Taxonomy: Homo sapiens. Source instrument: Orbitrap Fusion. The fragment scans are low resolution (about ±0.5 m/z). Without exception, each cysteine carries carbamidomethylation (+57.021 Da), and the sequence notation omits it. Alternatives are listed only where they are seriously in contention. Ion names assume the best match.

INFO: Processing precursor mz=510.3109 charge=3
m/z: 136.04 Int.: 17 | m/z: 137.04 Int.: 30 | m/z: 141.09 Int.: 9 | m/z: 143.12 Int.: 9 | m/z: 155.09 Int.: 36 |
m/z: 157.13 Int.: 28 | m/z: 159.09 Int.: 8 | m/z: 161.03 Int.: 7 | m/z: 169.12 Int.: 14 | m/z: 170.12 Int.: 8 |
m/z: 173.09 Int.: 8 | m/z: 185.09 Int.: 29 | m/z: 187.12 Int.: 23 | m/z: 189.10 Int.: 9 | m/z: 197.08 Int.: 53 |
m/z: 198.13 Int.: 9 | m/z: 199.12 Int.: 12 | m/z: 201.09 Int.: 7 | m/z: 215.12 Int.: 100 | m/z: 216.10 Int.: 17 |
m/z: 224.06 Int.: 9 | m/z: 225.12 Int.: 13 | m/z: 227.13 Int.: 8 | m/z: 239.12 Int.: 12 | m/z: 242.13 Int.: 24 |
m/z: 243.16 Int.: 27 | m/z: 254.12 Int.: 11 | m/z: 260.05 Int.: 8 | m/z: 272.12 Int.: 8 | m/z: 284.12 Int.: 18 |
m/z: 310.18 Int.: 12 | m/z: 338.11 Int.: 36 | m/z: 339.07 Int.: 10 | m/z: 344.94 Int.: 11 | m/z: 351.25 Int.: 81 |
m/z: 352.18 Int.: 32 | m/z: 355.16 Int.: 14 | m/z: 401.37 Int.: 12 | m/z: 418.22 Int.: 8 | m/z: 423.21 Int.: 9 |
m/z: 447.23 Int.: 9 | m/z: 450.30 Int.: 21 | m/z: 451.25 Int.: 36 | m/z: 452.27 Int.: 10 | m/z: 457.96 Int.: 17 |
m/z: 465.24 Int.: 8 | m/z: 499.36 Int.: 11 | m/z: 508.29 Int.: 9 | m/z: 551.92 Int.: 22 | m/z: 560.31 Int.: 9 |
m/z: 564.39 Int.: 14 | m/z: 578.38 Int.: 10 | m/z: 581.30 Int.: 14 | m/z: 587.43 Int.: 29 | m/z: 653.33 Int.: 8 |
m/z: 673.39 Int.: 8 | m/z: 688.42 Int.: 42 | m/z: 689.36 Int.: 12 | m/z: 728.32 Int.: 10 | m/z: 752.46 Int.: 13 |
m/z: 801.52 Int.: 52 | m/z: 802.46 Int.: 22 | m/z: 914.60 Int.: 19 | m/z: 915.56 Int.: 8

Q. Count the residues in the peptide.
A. Number of residues: 14.

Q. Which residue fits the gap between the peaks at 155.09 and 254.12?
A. For a gap of 99.03, the match is valine (V), with residue mass 99.07.

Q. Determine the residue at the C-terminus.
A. Lysine, symbol K.

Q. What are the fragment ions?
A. [(155.09, "y1+ +K(+8.01)"), (254.12, "y2+ +V"), (351.25, "y3+ +P"), (450.30, "y4+ +V"), (688.42, "y6+ +TH"), (344.94, "y6++"), (801.52, "y7+ +L"), (401.37, "y7++"), (914.60, "y8+ +I"), (457.96, "y8++"), (508.29, "y9++ +T"), (551.92, "y10++ +S"), (243.16, "b2+ +EL"), (225.12, "b2-H2O+"), (215.12, "a2+"), (587.43, "y5+ or y11++"), (689.36, "y6+ M+1"), (802.46, "y7+ M+1"), (915.56, "y8+ M+1")]

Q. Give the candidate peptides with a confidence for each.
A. {"ELLASTILTHVPVK(+8.01)": "firm, 99%"}

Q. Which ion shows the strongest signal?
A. That peak, m/z 215.12, is a2+: the first 2 residues (EL), charge 1+, minus CO.

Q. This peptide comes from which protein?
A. DNA-directed RNA polymerase III subunit RPC2 (POLR3B, Q9NW08), residues 311 to 324.

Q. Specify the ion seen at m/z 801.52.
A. Peak m/z 801.52 -> y7+: the last 7 residues (LTHVPVK), charge 1+.

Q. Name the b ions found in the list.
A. b2.